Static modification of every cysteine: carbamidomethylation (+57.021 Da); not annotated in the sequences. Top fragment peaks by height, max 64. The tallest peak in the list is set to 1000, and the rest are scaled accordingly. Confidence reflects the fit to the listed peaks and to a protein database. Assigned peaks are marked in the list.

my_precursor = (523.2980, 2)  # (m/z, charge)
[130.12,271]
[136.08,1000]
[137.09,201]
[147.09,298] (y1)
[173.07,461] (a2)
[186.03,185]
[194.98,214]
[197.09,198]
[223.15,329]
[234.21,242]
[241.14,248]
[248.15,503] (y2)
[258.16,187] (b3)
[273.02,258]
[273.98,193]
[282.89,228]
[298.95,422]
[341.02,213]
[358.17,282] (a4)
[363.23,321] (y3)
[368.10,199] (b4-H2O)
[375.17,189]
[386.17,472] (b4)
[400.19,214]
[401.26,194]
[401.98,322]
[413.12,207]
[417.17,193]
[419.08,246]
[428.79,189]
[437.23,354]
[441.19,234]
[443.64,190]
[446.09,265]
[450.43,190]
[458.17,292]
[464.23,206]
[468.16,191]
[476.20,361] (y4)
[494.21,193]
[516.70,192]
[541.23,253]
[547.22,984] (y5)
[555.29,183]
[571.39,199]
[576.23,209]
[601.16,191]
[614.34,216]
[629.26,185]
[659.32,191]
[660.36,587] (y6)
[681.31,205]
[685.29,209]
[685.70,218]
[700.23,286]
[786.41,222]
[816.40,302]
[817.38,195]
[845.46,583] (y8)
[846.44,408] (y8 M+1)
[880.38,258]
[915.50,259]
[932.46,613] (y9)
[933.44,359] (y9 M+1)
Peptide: ISGQIAIDTK
Confidence in the match: 99%
Close rivals: none in contention
Calculated monoisotopic mass: 1044.5815 Da
Cleavages seen: 9 of 9
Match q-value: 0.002
Taxon: Trichodesmium erythraeum
Measured neutral mass: 1044.581 Da

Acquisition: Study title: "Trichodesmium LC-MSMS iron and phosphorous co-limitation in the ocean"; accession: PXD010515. Organism: Trichodesmium erythraeum IMS101. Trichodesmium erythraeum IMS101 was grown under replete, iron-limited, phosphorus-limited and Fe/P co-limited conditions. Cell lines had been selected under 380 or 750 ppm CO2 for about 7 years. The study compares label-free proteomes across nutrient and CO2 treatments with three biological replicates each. Conditions of this sample: strain: IMS101. Protease: trypsin. Instrument | Orbitrap Fusion. Low-resolution MS/MS; allow 0.5 m/z on fragment masses.